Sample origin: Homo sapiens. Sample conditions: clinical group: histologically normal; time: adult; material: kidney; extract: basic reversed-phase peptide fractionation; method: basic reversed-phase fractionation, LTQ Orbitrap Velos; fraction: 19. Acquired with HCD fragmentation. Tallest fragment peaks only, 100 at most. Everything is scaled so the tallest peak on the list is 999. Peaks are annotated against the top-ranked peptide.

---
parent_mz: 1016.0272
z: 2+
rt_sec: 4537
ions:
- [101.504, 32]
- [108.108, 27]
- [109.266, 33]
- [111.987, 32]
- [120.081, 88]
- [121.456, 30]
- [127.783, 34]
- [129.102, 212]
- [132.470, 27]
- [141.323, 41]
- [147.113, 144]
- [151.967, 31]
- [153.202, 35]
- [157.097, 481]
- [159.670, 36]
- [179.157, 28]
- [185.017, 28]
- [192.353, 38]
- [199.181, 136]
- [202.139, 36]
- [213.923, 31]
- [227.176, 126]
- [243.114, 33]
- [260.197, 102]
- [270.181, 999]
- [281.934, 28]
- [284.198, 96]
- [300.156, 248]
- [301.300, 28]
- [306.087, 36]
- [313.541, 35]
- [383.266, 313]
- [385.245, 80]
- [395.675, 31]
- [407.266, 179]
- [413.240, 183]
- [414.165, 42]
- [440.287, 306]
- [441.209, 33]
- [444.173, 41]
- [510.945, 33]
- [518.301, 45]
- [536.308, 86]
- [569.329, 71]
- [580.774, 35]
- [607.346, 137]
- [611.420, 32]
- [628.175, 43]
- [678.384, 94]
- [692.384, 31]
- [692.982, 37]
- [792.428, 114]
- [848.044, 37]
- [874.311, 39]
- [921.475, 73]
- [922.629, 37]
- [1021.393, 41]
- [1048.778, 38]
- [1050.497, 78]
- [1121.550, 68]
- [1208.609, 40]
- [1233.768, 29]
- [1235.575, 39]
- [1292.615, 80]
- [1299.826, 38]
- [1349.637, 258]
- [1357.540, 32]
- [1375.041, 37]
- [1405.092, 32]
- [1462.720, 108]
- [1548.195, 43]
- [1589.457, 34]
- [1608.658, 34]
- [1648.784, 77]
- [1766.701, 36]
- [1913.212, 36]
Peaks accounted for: 147.11: y1+ +K | 260.20: y2+ +L | 407.27: y3+ +F | 536.31: y4+ +E | 607.35: y5+ +A | 678.38: y6+ +A | 792.43: y7+ +N | 921.48: y8+ +E | 1121.55: y10+ +AE | 1292.62: y12+ +GN | 1349.64: y13+ +G | 1462.72: y14+ +I | 1648.78: y16+ +GE | 157.10: b1+ +(carb)-I | 270.18: b2+ +L | 383.27: b3+ +I | 440.29: b4+ +G | 569.33: b5+ +E | 518.30: y4-H2O+ | 129.10: a1+ | 199.18: LI-CO internal | 227.18: LI internal | 284.20: LIG internal | 300.16: IGE internal | 413.24: LIGE internal | 444.17: NAEE internal | 120.08: immonium F
Potential peptides: {"(carb)-ILIGEIGGNAEENAAEFLK": "confident"}
Chemical formula: C89H143N23O31; Calculated mass: 2030.0320 Da; Mass error: +3.8 ppm; Protein: Succinate--CoA ligase [ADP/GDP-forming] subunit alpha, mitochondrial (SUCLG1, P53597); Neutral mass: 2030.040 Da; Residues whose order the peaks leave open: G8-N9, A10-E11